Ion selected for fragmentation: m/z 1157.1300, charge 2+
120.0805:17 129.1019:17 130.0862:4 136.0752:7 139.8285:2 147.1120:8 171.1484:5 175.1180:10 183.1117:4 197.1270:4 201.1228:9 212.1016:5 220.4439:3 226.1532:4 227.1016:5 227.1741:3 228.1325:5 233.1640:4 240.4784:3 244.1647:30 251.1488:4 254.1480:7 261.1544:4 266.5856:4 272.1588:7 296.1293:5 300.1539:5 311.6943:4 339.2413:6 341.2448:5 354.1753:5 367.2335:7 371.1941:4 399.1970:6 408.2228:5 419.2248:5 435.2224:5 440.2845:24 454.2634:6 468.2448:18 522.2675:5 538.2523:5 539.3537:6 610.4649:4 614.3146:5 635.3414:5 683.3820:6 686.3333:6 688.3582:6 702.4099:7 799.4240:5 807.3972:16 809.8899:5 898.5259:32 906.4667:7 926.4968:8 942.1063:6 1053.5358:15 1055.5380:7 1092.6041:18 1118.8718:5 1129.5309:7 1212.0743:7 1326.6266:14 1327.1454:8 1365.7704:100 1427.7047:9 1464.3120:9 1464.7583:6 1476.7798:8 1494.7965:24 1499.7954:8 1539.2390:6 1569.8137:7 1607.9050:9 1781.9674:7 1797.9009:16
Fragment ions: 147.11 (y1), 244.16 (y2), 440.28 (y4), 539.35 (y5), 702.41 (y6), 898.53 (y8), 1365.77 (y12), 683.38 (y12^2), 1494.80 (y13), 1607.91 (y14), 1781.97 (y16), 272.16 (b3), 129.10 (y1-H2O), 130.09 (y1-NH3), 226.15 (y2-H2O), 1476.78 (y13-H2O), 254.15 (b3-H2O), 367.23 (b4-H2O), 688.36 (b7-H2O), 183.11 (int(SL-H2O)), 197.13 (int(PV)), 201.12 (int(SL)), 227.10 (int(EP)), 419.22 (int(ASLF)), 435.22 (int(SLFS)), 468.24 (int(LEPQ)), 120.08 (Imm-F), 136.08 (Imm-Y)
Matches: {"LASLFSSLEPQIQ[Deamidated]PVYVPVPK": "possible, 60%", "LASLFSSLEPQ[Deamidated]IQPVYVPVPK": "possible, 40%"}
Positional isomers that this scan does not fully resolve.
Organism: Homo sapiens

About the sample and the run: In terms of species, the sample is from Homo sapiens. Conditions of this sample: run type: fraction series; strain: HEK293; material: cells; dose: 1 mg peptide; fraction: 03. Enzyme used for proteolysis: trypsin. The spectra were recorded with HCD fragmentation.